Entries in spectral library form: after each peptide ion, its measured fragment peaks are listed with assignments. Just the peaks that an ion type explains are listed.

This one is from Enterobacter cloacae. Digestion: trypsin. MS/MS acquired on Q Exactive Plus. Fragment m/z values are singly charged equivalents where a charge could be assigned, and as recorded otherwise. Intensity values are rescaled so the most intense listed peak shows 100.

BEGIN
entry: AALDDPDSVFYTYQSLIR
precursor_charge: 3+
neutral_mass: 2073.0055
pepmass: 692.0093
MZ,intensity,annotation
143.082,9,b2
175.120,21,y1
185.129,5,internal AL
187.109,6,internal SV
213.088,13,internal DP
229.118,7,internal LD
237.124,15,internal YT-CO
256.164,7,b3
265.118,6,internal YT
282.110,11,internal PDS-H2O
288.204,11,y2
292.130,5,internal YQ
300.120,11,internal PDS
344.147,14,internal LDD
353.183,5,b4-H2O
371.195,8,b4
399.189,5,internal PDSV
401.288,8,y3
415.186,5,internal ALDD
486.220,13,b5
488.321,43,y4
546.261,5,internal PDSVF
599.359,8,y5-NH3
616.380,57,y5
767.320,9,b8-H2O
779.443,74,y6
785.338,13,b8
866.389,12,b9-H2O
880.491,100,y7
884.400,16,b9
1025.538,10,y8-H2O
1031.474,14,b10
1043.556,80,y8
1172.616,20,y9-H2O
1190.624,54,y9
END
How sure: confident